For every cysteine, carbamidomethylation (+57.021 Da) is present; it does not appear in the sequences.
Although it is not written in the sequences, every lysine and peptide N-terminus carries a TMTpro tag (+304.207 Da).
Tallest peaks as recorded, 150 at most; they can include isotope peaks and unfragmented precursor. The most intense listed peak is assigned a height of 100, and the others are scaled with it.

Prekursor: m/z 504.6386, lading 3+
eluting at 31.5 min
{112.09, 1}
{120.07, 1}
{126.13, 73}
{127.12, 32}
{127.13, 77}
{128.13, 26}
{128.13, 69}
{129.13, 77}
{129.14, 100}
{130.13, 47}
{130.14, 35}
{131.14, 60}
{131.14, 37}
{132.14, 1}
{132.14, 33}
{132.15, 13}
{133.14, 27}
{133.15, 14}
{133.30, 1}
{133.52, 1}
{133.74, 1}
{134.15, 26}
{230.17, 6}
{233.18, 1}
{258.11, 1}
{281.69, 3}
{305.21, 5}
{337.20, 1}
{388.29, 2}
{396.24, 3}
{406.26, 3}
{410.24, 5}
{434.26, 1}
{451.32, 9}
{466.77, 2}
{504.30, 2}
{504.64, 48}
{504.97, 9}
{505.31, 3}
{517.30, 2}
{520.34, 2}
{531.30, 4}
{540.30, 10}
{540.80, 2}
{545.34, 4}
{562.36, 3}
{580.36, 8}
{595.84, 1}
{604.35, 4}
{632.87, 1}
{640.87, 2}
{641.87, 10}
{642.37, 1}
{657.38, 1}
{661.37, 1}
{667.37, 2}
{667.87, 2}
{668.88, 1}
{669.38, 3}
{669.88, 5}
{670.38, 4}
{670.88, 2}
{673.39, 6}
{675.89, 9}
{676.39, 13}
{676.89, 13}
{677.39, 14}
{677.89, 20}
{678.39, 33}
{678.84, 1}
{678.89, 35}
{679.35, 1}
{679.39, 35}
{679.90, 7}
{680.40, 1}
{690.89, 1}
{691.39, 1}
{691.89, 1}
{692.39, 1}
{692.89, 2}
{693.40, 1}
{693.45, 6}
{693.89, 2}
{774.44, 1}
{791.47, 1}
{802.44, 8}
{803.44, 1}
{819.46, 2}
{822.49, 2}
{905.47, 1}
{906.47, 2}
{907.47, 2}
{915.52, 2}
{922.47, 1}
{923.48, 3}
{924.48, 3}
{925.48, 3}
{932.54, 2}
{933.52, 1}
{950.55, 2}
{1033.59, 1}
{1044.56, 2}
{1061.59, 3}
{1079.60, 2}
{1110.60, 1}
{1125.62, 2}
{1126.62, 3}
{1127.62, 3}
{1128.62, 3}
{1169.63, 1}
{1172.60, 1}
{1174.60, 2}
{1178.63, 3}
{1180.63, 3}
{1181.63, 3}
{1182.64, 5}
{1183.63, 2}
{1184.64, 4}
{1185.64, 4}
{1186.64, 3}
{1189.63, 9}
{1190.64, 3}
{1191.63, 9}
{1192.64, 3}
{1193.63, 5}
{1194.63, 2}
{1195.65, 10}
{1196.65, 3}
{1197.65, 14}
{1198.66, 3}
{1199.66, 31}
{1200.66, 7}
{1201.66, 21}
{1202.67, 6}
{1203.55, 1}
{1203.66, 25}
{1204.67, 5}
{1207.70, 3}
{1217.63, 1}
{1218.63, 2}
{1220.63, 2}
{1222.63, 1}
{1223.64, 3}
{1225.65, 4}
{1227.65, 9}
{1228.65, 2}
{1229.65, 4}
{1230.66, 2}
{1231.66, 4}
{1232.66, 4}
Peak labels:
- imm. R-17, 112.09
- tag reporter, 126.13
- tag reporter, 127.12
- tag reporter, 127.13
- tag reporter, 128.13
- tag reporter, 128.13
- tag reporter, 129.13
- tag reporter, 129.14
- tag reporter, 130.13
- tag reporter, 130.14
- tag reporter, 131.14
- tag reporter, 131.14
- tag reporter, 132.14
- tag reporter, 132.14
- tag reporter, 132.15
- tag reporter, 133.14
- tag reporter, 133.15
- tag reporter, 134.15
- b2^2, 281.69
- cleaved tag, 305.21
- b3-17^2, 337.20
- b1, 406.26
- b4^2, 410.24
- y1, 451.32
- b5^2, 466.77
- p^3, 504.64
- p^3 isotope, 504.97
- p^3 2nd isotope, 505.31
- b6^2, 531.30
- b2-17, 545.34
- b2, 562.36
- y2, 580.36
- b3-17, 673.39
- y3, 693.45
- a4, 791.47
- b4-17, 802.44
- b4-17 isotope, 803.44
- b4, 819.46
- y4, 822.49
- b5-17, 915.52
- b5, 932.54
- y5-17, 933.52
- y5, 950.55
- a6, 1033.59
- b6-17, 1044.56
- b6, 1061.59
Ranked matches:
1) TRQELEK (prob. 99%)
Precursor error: -1.6 ppm
Explained intensity: 63%
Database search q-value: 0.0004
Protein match: Myosin-10 (MYH10, P35580)
Position in protein: 1049-1055
Neutral mass: 1510.894 Da

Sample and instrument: The sample was obtained from Homo sapiens. Digestion: trypsin. Spectra were acquired by HCD fragmentation; the instrument was Orbitrap Exploris 480.